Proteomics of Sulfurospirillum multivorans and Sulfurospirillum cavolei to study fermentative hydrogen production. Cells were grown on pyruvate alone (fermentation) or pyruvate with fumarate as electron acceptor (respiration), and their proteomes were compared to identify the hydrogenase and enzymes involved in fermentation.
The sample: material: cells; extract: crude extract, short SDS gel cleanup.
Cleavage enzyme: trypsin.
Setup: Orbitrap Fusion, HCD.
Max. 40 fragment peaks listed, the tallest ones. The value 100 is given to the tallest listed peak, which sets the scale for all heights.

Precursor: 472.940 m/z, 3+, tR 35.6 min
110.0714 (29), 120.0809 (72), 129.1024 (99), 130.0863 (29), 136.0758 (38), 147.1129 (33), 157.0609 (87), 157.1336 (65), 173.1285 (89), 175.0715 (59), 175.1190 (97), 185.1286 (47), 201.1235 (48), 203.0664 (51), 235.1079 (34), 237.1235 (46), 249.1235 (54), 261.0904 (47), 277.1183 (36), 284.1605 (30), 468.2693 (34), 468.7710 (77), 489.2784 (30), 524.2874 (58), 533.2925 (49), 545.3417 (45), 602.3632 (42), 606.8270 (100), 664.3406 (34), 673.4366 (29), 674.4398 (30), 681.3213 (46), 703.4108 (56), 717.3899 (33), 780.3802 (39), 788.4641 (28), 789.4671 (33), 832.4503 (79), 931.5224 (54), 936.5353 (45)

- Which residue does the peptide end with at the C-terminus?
  R (arginine).

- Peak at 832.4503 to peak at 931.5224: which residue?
  That is a gap of 99.0721, so it matches valine (V) (residue mass 99.0684).

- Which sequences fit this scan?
  IATSLVETGKIER
Assignment confidence: 0.99
Other candidates: n/a

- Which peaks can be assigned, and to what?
  a(2) 157.1336, y(1) 175.1190, b(2) 185.1286, y(4) 545.3417, y(5) 602.3632, y(6) 703.4108, y(7) 832.4503, y(8) 931.5224